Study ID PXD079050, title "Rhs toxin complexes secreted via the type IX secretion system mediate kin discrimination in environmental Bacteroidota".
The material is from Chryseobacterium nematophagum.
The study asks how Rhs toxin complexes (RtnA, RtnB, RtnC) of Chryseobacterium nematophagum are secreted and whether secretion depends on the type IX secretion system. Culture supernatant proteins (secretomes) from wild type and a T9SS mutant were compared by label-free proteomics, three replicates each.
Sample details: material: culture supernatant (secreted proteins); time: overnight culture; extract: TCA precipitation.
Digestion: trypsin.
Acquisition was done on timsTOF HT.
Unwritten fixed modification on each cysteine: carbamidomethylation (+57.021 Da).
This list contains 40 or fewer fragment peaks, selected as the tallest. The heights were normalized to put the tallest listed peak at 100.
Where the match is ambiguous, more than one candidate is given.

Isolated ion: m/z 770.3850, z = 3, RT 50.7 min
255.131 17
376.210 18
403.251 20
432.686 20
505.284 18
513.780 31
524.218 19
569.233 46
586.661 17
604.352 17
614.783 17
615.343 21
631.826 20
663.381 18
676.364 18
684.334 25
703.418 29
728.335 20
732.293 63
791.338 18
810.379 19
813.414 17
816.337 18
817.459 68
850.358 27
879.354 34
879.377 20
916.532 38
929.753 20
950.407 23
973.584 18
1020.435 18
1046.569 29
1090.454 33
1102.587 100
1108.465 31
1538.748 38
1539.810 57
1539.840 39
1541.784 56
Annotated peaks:
  505.284 y4
  569.233 b5
  604.352 y5
  703.418 y6
  732.293 b6
  817.459 y7
  879.354 b7
  916.532 y8
  950.407 b8
  1090.454 b10-H2O
  1102.587 y10
  1108.465 b10
Best match: THNSEYFASAVGEVNVVNLMK
ID confidence: confident, 99%
Runners-up: none close
Calculated monoisotopic mass: 2308.1158 Da | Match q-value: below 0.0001 | Taxon: Chryseobacterium nematophagum | Residues the ladder does not order: T1-E5, S9-A10, G12-E13, N18-K21